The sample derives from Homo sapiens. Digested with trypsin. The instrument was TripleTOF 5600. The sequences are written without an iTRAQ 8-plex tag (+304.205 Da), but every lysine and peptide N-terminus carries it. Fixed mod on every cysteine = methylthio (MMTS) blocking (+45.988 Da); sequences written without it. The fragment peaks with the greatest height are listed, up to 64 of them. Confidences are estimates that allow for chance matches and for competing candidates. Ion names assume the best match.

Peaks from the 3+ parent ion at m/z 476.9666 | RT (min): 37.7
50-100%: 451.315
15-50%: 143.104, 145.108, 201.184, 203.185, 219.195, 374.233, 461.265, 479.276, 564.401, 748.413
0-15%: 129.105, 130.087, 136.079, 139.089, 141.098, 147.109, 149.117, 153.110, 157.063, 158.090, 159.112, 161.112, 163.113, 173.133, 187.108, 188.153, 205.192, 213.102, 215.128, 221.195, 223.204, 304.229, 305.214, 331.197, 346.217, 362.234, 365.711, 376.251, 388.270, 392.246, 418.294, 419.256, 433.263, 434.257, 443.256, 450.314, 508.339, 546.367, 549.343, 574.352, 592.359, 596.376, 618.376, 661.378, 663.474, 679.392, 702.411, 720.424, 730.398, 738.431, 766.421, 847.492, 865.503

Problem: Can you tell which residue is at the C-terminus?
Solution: It is lysine (K).

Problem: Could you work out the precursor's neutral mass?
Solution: Neutral mass = 3 × (m/z − 1.00728) = 1427.878 Da.

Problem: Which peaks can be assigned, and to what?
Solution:
451.315 → y1
564.401 → y2
663.474 → y3
392.246 → b1
479.276 → b2
592.359 → b3
679.392 → b4
766.421 → b5
865.503 → b6
461.265 → b2-H2O
574.352 → b3-H2O
661.378 → b4-H2O
748.413 → b5-H2O
847.492 → b6-H2O
738.431 → a5
159.112 → SV-CO internal
187.108 → SV internal
305.214 → whole tag

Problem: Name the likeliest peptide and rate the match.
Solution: SSISSVLK
Confidence in the match: 0.99

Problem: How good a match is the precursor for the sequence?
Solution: Expected m/z 476.9676; deviation -2.0 ppm.

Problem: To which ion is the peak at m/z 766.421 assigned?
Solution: m/z 766.421 is b5: the first 5 residues (SSISS), charge 1+.

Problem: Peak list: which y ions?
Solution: y1, y2 and y3.